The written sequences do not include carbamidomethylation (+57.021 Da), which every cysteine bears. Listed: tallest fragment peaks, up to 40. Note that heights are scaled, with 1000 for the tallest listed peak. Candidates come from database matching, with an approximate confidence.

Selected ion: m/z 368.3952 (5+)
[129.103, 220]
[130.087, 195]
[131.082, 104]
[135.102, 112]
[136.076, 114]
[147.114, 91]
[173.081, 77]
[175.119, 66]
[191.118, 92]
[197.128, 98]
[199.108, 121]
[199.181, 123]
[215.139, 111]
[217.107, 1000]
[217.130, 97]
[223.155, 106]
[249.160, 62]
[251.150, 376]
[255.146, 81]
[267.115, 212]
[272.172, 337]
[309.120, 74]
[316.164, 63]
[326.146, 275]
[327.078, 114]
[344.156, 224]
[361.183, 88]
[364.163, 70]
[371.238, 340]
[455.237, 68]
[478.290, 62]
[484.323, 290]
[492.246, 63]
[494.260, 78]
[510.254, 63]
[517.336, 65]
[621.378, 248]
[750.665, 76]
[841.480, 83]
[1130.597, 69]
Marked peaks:
- y3, 371.238
- y2, 272.172
- y4, 484.323
- b5-H2O, 326.146
- y5, 621.378
- b5, 344.156
- a2, 131.082
- y7-CH4SO, 841.480
- y2-NH3, 255.146
- internal PEH, 364.163
- y1, 175.119
Peptide candidates:
  SAGAGIPEHLHM[+15.9949]HLVPR	0.90
Elemental formula: C80H128N26O22S; Calculated monoisotopic mass: 1836.9417 Da; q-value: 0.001; Source protein: AP-4-A phosphorylase (HPATCC43504_00940, A0AAD1G3W8); Measured neutral mass: 1836.940 Da; Order not fixed by the main ion series: S1-G5, I6-M12

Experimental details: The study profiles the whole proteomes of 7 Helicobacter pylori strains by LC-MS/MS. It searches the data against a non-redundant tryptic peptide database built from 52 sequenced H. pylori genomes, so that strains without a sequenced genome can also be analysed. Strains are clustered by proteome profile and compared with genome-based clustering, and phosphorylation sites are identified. Digestion enzyme: trypsin.